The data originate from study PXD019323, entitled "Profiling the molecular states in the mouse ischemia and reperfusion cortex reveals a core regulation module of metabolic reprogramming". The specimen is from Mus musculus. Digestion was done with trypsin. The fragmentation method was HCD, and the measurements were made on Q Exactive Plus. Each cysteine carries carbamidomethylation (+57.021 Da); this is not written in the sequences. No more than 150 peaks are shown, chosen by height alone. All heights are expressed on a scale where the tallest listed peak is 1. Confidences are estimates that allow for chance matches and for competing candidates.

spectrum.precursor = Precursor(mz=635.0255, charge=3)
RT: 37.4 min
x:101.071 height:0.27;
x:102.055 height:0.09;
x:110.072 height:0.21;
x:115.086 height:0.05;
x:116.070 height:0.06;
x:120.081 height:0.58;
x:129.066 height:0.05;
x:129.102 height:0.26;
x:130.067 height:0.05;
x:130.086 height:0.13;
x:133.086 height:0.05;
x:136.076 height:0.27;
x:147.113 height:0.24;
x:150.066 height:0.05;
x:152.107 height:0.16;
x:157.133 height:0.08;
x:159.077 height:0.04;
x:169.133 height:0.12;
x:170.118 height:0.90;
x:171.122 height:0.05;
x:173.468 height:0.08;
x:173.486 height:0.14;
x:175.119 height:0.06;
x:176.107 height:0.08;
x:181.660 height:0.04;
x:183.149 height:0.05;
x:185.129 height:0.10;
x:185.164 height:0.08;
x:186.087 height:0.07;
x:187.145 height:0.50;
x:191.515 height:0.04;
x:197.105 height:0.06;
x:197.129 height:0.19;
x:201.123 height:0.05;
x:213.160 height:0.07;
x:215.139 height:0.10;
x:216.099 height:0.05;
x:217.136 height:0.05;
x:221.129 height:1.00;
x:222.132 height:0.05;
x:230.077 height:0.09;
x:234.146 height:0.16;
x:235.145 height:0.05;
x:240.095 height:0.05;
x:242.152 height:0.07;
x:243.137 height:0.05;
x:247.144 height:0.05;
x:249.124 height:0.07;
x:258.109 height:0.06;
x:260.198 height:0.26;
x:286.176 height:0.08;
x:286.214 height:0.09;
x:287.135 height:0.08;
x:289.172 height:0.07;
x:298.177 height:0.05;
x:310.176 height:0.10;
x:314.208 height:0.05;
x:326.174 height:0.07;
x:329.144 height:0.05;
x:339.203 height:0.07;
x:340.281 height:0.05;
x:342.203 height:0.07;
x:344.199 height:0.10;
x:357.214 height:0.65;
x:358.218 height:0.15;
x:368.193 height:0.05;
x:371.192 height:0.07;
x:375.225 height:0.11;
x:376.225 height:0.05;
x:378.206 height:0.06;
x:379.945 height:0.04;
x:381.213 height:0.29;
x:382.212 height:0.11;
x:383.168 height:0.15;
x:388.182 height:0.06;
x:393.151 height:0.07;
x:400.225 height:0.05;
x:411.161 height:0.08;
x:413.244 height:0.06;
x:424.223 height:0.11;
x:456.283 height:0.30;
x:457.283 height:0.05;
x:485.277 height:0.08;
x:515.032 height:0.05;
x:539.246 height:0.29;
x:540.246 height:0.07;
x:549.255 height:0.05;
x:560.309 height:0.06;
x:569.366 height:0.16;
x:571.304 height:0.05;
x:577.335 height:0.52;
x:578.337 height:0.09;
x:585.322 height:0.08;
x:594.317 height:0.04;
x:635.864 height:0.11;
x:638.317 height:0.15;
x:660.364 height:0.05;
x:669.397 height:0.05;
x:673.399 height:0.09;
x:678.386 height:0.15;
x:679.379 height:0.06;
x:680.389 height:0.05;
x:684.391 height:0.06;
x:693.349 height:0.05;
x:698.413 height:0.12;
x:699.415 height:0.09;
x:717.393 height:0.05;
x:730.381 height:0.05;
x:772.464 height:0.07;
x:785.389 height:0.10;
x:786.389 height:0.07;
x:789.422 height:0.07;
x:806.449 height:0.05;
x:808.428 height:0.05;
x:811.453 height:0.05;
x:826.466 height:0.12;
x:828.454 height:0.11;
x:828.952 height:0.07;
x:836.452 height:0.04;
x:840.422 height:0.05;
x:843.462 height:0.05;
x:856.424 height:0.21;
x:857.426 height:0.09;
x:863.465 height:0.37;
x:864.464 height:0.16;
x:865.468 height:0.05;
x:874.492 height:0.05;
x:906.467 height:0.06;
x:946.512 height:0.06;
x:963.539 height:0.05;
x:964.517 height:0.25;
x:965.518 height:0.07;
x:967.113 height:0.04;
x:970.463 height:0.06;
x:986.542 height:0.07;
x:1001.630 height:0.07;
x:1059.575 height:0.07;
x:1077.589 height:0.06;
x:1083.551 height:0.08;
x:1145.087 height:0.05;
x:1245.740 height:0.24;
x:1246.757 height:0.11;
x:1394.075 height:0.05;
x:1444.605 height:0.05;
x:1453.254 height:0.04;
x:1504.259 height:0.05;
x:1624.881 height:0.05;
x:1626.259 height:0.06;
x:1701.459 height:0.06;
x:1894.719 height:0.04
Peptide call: AAK[hydroxyisobutyryl]VLEQLTGQTPVFSK
Certainty: very likely
Not ruled out: nothing close
Mods: hydroxyisobutyrylation on K3
Elemental formula: C86H143N21O27
Bond coverage: 13 of 16
Source protein: Large ribosomal subunit protein uL5 (Rpl11, Q9CXW4)
Residues: 36-52
Taxon: Mus musculus
Measured neutral mass: 1902.055 Da
Stretches of unproven order: A1-K3, P13-V14
Peak assignments: imm(Q) = 101.07, imm(E) = 102.06, a_2+ = 115.09, imm(F) = 120.08, y_1-H2O+ = 129.10, y_1-NH3+ = 130.09, y_1+ = 147.11, y_2+ = 234.15, int(TGQ) = 287.14, y_5++ = 289.17, int(TPV) = 298.18, b_3-H2O+ = 339.20, int(VLE) = 342.20, int(PVF) = 344.20, b_3+ = 357.21, b_3+ isotope = 358.22, int(LEQ) = 371.19, y_3+ = 381.21, int(TGQT) = 388.18, b_4+ = 456.28, b_4+ isotope = 457.28, y_5-NH3+ = 560.31, b_5+ = 569.37, y_5+ = 577.34, y_5+ isotope = 578.34, y_6-H2O+ = 660.36, y_6+ = 678.39, b_6+ = 698.41, b_6+ isotope = 699.42, y_7-NH3+ = 789.42, y_7+ = 806.45, b_7+ = 826.47, y_8+ = 863.47, y_8+ isotope = 864.46, y_8+ 2nd isotope = 865.47, y_9-H2O+ = 946.51, y_9+ = 964.52, y_9+ isotope = 965.52, y_10-H2O+ = 1059.58, y_10+ = 1077.59